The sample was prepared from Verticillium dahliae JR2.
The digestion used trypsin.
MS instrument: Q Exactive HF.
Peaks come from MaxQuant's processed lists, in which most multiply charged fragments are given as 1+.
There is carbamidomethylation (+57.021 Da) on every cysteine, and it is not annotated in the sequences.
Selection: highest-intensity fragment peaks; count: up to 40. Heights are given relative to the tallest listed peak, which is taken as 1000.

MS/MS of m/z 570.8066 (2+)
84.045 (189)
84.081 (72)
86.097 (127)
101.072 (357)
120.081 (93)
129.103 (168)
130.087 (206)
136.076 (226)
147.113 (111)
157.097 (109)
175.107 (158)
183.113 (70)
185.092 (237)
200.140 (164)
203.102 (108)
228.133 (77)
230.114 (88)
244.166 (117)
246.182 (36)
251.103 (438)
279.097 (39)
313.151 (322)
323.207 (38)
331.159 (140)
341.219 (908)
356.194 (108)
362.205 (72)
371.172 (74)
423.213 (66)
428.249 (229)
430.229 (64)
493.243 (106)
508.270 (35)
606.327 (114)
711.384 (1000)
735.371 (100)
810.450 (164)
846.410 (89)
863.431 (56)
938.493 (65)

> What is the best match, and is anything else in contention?
- TTQVPWSPPK	very high

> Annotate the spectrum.
147.113 = y1; 244.166 = y2; 341.219 = y3; 428.249 = y4; 711.384 = y6; 356.194 = y6^2; 810.450 = y7; 203.102 = b2; 331.159 = b3; 430.229 = b4; 129.103 = y1-H2O; 130.087 = y1-NH3; 323.207 = y3-H2O; 185.092 = b2-H2O; 313.151 = b3-H2O; 175.107 = a2; 200.140 = QV-CO internal; 228.133 = QV internal; 230.114 = TQ internal; 371.172 = PWS internal; 84.045 = imm Q-NH3; 84.081 = imm K-NH3; 101.072 = imm Q

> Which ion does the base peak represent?
Peak at m/z 711.384, assigned y6: the last 6 residues (PWSPPK), charge 1+.

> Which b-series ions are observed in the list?
b2, b3 and b4.

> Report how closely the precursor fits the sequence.
Theory gives m/z 570.8060; the error is then +1.0 ppm.

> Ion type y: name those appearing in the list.
y1, y2, y3, y4, y6 and y7.